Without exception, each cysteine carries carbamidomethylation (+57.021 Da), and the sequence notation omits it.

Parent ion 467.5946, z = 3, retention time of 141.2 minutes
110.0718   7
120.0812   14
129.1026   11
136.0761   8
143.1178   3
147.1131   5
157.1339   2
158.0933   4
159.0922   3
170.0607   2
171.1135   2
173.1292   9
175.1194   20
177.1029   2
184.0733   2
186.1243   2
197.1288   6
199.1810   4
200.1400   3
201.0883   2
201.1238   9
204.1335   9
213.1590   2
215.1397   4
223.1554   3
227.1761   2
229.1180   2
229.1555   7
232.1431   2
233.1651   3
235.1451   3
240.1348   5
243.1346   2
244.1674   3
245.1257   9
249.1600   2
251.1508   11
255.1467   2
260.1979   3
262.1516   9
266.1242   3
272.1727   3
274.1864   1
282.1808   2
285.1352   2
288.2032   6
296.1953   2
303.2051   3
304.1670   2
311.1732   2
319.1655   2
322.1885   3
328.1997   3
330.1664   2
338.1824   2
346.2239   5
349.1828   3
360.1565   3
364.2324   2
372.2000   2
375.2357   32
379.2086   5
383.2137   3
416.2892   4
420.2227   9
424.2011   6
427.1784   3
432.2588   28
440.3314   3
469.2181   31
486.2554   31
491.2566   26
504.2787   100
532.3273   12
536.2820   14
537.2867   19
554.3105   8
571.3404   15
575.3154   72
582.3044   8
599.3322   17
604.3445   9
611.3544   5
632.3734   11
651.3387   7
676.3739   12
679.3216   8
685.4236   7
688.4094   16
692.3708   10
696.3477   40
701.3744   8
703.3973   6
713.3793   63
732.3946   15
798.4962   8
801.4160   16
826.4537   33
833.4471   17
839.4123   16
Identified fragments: [(175.1194, "y1"), (262.1516, "y2"), (375.2357, "y3"), (504.2787, "y4"), (575.3154, "y5"), (186.1243, "b2"), (372.2000, "b3"), (599.3322, "b5"), (713.3793, "b6"), (826.4537, "b7"), (158.0933, "y1-NH3"), (245.1257, "y2-NH3"), (469.2181, "b4-NH3"), (582.3044, "b5-NH3"), (696.3477, "b6-NH3"), (571.3404, "a5"), (173.1292, "internal-IS-CO"), (201.0883, "internal-AE"), (201.1238, "internal-IS"), (215.1397, "internal-EI-CO"), (243.1346, "internal-EI"), (330.1664, "internal-EIS"), (159.0922, "W immonium")]
Peptide call: KGWNLNLAEISR, probability 0.99
Modified residues: none; Mass error: +3.4 ppm; Share of listed intensity explained: 48%; Cleavages seen: 9 of 11; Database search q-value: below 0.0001; Protein match: 6-phosphogluconate dehydrogenase, decarboxylating (BN1205_069740, B9Q3G7); Protein positions: 370-381; Precursor neutral mass: 1399.762 Da

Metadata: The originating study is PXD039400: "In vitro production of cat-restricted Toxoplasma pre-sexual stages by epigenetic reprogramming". Organisms in this study: Homo sapiens and Toxoplasma gondii RH. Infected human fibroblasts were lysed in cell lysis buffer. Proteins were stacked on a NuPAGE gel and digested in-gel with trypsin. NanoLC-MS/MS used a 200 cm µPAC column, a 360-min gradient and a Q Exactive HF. Conditions of this sample: strain: RH AP2XII-1 mAID / AP2XI-2 mAID; material: infected human foreskin fibroblast cells; genotype: AP2XII-1 and AP2XI-2 conditional double knockdown (auxin-inducible degron); treatment: indole-3-acetic acid (AP2 depletion); time: 48 h; medium: DMEM with 10% fetal bovine serum. Enzyme used for proteolysis: trypsin. Analysis was carried out on Q Exactive HF.